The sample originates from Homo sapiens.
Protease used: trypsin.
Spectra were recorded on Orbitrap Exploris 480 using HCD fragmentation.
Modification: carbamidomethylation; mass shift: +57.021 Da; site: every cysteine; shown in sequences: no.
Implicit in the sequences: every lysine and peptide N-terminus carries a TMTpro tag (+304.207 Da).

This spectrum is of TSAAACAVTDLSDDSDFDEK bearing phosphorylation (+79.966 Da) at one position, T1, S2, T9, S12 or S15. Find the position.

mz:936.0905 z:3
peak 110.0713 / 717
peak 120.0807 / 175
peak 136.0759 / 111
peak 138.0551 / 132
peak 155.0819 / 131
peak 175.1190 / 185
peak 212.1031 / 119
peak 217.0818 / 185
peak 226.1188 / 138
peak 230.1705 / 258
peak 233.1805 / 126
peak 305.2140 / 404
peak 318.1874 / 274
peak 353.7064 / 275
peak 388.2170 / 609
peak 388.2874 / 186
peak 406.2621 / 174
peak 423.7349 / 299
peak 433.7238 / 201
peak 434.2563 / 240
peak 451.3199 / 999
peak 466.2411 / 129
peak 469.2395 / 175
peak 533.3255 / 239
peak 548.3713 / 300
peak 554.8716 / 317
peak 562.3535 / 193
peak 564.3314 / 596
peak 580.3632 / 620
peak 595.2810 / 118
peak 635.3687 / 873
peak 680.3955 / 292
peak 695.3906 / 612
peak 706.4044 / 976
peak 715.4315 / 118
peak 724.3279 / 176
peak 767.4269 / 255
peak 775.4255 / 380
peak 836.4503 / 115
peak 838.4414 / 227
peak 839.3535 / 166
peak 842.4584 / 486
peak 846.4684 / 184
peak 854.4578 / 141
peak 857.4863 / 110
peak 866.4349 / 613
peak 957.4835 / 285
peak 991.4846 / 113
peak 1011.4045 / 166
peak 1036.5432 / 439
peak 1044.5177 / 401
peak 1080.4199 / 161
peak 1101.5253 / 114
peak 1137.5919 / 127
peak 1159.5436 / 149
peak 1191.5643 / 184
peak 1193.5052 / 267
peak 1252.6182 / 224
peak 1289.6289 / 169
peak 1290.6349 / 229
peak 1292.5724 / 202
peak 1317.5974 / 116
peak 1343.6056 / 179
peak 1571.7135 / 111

The modified residue is S12: TSAAACAVTDLS[Phospho]DDSDFDEK. Placement on S12 fits b9 at 1137.5919 and b10 at 1252.6182; placement on T9 does not. For y6 at 1044.5177 and y7 at 1159.5436, S12 gives a match and placement on S15 gives none. Placement on S12 fits b4 at 635.3687, b5 at 706.4044 and b6 at 866.4349; placement on S2 does not.

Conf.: 99%
Marked peaks:
mz,ion
451.32,y1
580.36,y2
695.39,y3
842.46,y4
957.48,y5
1044.52,y6
1159.54,y7
406.26,b1
564.33,b3
635.37,b4
706.40,b5
866.43,b6
1036.54,b8
1137.59,b9
1252.62,b10
562.35,y2-18
1571.71,y11-98
838.44,a6
217.08,TD internal
120.08,Imm-F
305.21,cleaved tag